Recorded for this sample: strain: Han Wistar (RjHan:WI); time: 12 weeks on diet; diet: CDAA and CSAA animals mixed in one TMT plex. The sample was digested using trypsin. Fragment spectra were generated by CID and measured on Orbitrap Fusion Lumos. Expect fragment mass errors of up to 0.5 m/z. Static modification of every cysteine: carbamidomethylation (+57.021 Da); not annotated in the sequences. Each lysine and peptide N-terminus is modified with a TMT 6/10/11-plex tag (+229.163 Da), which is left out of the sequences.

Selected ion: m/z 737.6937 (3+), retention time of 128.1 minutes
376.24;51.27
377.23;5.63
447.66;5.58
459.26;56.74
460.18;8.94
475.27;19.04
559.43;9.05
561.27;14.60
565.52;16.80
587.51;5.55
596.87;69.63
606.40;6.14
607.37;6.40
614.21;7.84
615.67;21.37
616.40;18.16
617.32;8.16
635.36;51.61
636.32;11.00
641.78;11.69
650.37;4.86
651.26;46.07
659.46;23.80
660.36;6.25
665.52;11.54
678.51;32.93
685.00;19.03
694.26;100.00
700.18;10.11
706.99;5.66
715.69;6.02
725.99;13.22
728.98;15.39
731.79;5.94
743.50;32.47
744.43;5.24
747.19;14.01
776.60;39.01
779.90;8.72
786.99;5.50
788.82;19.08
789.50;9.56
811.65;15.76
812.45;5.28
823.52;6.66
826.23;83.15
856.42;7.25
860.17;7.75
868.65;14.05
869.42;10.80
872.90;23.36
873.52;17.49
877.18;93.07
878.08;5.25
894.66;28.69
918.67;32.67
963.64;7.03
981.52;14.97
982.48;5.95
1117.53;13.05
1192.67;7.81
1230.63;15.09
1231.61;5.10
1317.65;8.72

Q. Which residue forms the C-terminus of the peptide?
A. Lysine, symbol K.

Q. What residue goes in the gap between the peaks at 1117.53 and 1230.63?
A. The distance between the peaks is 113.10, which fits the residue mass of leucine or isoleucine (L/I), 113.08.

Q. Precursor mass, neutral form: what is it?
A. 2210.059 Da, the result of (m/z minus 1.00728) times 3.

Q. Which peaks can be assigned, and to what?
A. 376.24 (y1), 475.27 (y2), 635.36 (y3), 894.66 (y5), 981.52 (y6), 614.21 (b4), 743.50 (b5), 1117.53 (b9), 559.43 (b9²⁺), 1230.63 (b10), 615.67 (b10²⁺), 1317.65 (b11), 659.46 (b11²⁺), 788.82 (b13²⁺), 918.67 (b15²⁺), 963.64 (y6-H2O), 1192.67 (y8-NH3), 725.99 (y11-H2O²⁺), 650.37 (b11-H2O²⁺), 779.90 (b13-H2O²⁺), 731.79 (parent-H2O³⁺), 377.23 (y1 13C), 636.32 (y3 13C), 744.43 (b5 13C), 982.48 (y6 13C), 1231.61 (b10 13C)

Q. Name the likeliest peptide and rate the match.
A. ASPEESDGDLSCVCVK
Est. probability: 0.99

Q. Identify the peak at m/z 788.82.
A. m/z 788.82 represents b13²⁺, namely the first 13 residues (ASPEESDGDLSCV), charge 2+.

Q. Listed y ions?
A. y1, y2, y3, y5 and y6.

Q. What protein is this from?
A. Platelet factor 4 (Pf4, P06765), residues 33 to 48 (shared; other genes: 1).